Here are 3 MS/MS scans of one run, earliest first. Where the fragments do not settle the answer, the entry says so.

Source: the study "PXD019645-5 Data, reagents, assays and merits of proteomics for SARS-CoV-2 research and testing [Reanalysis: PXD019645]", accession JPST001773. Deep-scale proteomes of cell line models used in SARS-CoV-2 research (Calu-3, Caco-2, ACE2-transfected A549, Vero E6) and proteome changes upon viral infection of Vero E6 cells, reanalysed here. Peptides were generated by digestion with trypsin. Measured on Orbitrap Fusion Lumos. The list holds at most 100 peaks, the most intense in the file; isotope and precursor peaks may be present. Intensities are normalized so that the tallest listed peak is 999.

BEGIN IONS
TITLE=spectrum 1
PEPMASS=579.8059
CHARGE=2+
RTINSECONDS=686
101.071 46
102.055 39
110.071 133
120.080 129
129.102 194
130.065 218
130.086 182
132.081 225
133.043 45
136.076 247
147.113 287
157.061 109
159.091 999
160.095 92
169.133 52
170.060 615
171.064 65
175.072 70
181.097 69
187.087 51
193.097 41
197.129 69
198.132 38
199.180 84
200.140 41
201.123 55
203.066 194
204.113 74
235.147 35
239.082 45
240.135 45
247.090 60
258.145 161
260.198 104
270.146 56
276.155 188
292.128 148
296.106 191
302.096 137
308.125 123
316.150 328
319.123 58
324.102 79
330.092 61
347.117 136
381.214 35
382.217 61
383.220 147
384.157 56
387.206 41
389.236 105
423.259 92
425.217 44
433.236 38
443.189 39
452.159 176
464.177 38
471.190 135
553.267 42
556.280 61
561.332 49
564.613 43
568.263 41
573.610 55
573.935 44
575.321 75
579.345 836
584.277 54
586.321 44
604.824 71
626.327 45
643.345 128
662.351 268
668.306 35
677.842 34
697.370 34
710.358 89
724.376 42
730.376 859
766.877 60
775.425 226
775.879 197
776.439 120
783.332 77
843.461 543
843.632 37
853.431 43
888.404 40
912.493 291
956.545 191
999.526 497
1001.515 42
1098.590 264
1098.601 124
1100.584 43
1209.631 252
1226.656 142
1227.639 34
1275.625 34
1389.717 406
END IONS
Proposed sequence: not identified

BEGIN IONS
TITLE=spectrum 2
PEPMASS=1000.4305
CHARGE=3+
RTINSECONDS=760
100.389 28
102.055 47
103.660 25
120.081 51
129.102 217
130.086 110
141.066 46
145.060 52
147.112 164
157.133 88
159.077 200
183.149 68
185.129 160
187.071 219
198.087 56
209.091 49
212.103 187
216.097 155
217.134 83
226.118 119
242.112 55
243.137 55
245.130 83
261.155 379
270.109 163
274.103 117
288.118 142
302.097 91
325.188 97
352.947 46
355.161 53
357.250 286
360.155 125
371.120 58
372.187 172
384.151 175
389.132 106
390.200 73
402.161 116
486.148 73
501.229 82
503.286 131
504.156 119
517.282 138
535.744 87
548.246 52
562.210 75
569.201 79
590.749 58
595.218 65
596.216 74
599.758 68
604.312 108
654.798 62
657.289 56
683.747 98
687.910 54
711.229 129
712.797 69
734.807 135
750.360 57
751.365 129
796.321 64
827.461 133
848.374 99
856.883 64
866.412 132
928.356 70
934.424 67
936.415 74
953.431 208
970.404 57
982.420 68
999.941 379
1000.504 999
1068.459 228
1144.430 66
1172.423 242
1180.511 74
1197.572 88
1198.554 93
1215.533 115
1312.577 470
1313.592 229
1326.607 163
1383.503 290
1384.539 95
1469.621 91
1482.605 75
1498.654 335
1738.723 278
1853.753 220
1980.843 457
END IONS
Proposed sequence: unidentified

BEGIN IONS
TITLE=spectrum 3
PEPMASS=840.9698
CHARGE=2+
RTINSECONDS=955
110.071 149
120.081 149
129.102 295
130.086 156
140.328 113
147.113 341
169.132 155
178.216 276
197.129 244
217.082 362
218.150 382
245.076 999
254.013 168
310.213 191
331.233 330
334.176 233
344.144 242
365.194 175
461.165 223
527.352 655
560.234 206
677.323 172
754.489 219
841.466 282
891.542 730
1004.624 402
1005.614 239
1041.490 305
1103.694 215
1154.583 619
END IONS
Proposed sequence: unknown